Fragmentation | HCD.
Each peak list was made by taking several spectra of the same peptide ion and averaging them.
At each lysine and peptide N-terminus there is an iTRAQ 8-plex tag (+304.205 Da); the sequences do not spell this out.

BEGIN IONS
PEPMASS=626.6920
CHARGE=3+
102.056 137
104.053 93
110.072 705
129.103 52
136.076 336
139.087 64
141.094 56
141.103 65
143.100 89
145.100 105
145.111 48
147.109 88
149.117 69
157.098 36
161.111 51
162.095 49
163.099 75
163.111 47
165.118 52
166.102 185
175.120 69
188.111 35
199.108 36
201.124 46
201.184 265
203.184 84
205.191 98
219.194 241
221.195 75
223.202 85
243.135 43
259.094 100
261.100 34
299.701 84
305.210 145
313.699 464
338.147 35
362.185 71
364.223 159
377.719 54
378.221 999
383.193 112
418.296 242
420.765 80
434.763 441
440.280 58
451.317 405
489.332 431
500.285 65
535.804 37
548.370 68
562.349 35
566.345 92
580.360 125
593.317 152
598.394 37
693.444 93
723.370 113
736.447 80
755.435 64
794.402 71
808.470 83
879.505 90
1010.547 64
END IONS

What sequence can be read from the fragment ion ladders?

The uncharged mass of the precursor at m/z 626.6920 (3+) is 1877.054 Da.

The y-ion series, read from the C-terminus, with a start of 19.018 (water plus a proton):
y1 451.317: +432.299 = K(+304.21)
y2 580.360: +129.043 = E
y3 693.444: +113.084 = L/I
y4 808.470: +115.026 = D
y5 879.505: +71.035 = A
y6 1010.547: +131.042 = M
Subtracting the last y ion from MH+: 867.51 = a gap of unknown composition

b series | from N-terminus | start H+ (1.007):
b1 418.296: +417.289 = L/I with the terminal +304.21
b2 489.332: +71.036 = A
b4 755.435: +266.103 = a gap that could be E + H

Across the two ladders, b 755.435 to the complement of y 1010.547: 113.09 = L/I

Together the steps give LA<gap 266.103>LMADLEK, with each open stretch written as its mass. Any L could be I.

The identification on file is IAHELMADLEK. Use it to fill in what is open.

The gap of 266.103 is HE, calculated 266.102.
The peptide's calculated mass is 1877.054 Da.

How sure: very strong, 99%
Fragment annotation: 451.317 is y1; 580.360 is y2; 693.444 is y3; 808.470 is y4; 879.505 is y5; 1010.547 is y6; 418.296 is b1; 489.332 is b2; 313.699 is b3++; 755.435 is b4; 378.221 is b4++; 434.763 is b5++; 500.285 is b6++; 535.804 is b7++; 593.317 is b8++; 562.349 is y2-H2O; 598.394 is a3; 243.135 is internal EL; 338.147 is internal AHE; 102.056 is immonium E; 104.053 is immonium M; 110.072 is immonium H; 305.210 is intact tag